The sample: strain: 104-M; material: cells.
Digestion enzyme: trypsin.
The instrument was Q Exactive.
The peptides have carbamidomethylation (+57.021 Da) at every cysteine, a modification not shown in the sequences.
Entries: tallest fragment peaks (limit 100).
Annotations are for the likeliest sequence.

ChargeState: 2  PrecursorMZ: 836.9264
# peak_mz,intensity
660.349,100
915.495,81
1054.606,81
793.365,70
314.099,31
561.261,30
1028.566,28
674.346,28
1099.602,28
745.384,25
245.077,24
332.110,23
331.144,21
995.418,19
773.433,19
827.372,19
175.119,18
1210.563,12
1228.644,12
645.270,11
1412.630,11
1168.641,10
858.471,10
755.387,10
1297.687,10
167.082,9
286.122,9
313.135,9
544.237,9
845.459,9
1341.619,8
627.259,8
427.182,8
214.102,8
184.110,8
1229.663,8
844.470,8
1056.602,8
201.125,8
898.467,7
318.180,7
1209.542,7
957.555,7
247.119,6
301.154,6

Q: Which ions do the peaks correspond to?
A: 318.180 y(3) +NGK, 561.261 y(5) +NE, 674.346 y(6) +L, 745.384 y(7) +A, 858.471 y(8) +L, 915.495 y(9) +G, 1028.566 y(10) +I, 1099.602 y(11) +A, 1228.644 y(12) +E, 245.077 b(2) +DE, 332.110 b(3) +S, 645.270 b(6) +LEA, 301.154 y(3)-17, 544.237 y(5)-17, 898.467 y(9)-17, 314.099 b(3)-18, 427.182 b(4)-18, 627.259 b(6)-18, 201.125 internal SL

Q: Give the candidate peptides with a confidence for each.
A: DESLEAIGLALNENGK
Est. probability: 99%
Likely co-fragmented peptide: AAMTENPLAIPGFSPR/2 at m/z 836.43, with 175.119 y(1), 660.349 y(6), 773.433 y(7), 844.470 y(8), 957.555 y(9), 1054.606 y(10), 1168.641 y(11), 1297.687 y(12)